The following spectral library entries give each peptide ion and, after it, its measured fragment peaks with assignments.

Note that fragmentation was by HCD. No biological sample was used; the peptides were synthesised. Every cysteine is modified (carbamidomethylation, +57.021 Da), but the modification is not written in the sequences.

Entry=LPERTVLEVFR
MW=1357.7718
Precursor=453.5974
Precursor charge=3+
   m/z (Th) INTENSITY %         Ion
===================================
    175.119           2          y1
    183.149           1          a2
    278.166           3
    292.163           2
    322.187           3          y2
    334.708           6
    348.705           4       b6^2+
    391.251           1
    409.901           2
    413.228           2
    415.903          29      y10^3+
    421.255           6          y3
    510.302           3       y8^2+
    550.298          10          y4
    574.824          14       y9^2+
    583.320           3   int PERTV
    597.339           1          b5
    611.857           2
    614.345           2   y10-18^2+
    614.841           3   y10-17^2+
    623.351         100      y10^2+
    663.383           6          y5
    696.403           4          b6
    825.449           2
//
How sure: firm, 99%

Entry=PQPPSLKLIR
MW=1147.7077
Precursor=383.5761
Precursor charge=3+
   m/z (Th) INTENSITY %         Ion
===================================
    115.087           4
    129.102           4
    198.124           6          a2
    226.119          18          b2
    265.195           2       y4^2+
    288.203           1          y2
    377.574           2     p-18^3+
    377.903          10     p-17^3+
    395.229           1    int PPSL
    401.287           6          y3
    413.779           7       y7^2+
    453.300           2    y8-18^2+
    462.306         100       y8^2+
    507.257           1          b5
    517.330           5    y9-18^2+
    517.825          10    y9-17^2+
    529.382           3          y4
    620.341           1          b6
    826.551           2          y7
//
How sure: firm, 99%

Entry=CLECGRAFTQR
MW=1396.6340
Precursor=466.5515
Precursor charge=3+
   m/z (Th) INTENSITY %         Ion
===================================
    110.071           4
    120.081           5      imm. F
    129.102          33
    130.087           3
    133.043          17          a1
    136.076           5
    147.113           9
    173.128          16
    175.119           5          y1
    183.112           2
    201.123           6
    217.136           4
    225.123           6
    228.135           7
    229.100           7
    246.127          34          a2
    261.155           7
    274.122           5          b2
    295.143           4
    306.682          35
    319.173           3
    323.209           5
    341.218          10
    345.213           8
    346.207           3
    361.155           3
    366.173          10
    395.737          10
    416.752           3
    418.231           6       y7^2+
    446.273           4
    454.305           3
    455.305           3
    457.259           5
    458.263           7
    459.866           5
    460.546          22     p-18^3+
    477.229           9
    498.245          26       y8^2+
    513.291           8
    553.761          15    y9-18^2+
    562.767         100       y9^2+
    571.310          17
    573.310           4
    573.804           3
    576.239           4
    576.754           3
    579.283           6
    590.315          14
    591.318          16
    592.309           4
    604.379           4
    612.827           3
    619.308          28      y10^2+
    634.808           3
    650.332           4
    691.401          16
    703.410           7
    704.402          11
    714.327           2
    731.339          17
    787.394          15
    790.465           5
    793.318           3
//
How sure: firm, 99%

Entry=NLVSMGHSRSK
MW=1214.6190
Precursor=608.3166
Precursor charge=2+
   m/z (Th) INTENSITY %         Ion
===================================
    104.053           4      imm. M
    110.071           6      imm. H
    120.081          10
    129.102          27       y1-18
    130.086           5       y1-17
    136.075           5
    141.102           4
    147.113          10          y1
    155.118           7
    175.119           9
    183.113          13
    183.150           3
    185.165           4
    186.124           4
    187.107           5      int VS
    189.127          10
    200.139          99          a2
    201.124           4
    205.123           6
    211.108           3       b2-17
    211.144           3
    217.133           4
    228.134          61          b2
    234.145           3          y2
    243.116          10
    268.166           3
    282.182           3
    299.089           3
    307.673           4       y5^2+
    309.192           3       b3-18
    310.177           5       b3-17
    317.098           3
    327.203          23          b3
    336.183           4       y6^2+
    390.247           3          y3
    396.226           3       b4-18
    401.705           5       y7^2+
    436.213           5    y8-18^2+
    445.218          14       y8^2+
    473.733           3
    477.279          11          y4
    485.751           3    y9-18^2+
    494.753          11       y9^2+
    543.262           5
    547.289           3
    551.294           5      y10^2+
    556.289           6
    599.797           5     p-17^2+
    614.342          10          y5
    654.330           3       y6-17
    656.302           4
    671.359          31          y6
    674.309           4
    761.337          16
    772.483           3
    802.401          22          y7
    860.404          10
    871.417           7       y8-18
    872.404          11       y8-17
    889.431         100          y8
    959.474           3
    970.488           3       y9-18
    971.474           5       y9-17
    988.498          48          y9
//
How sure: firm, 99%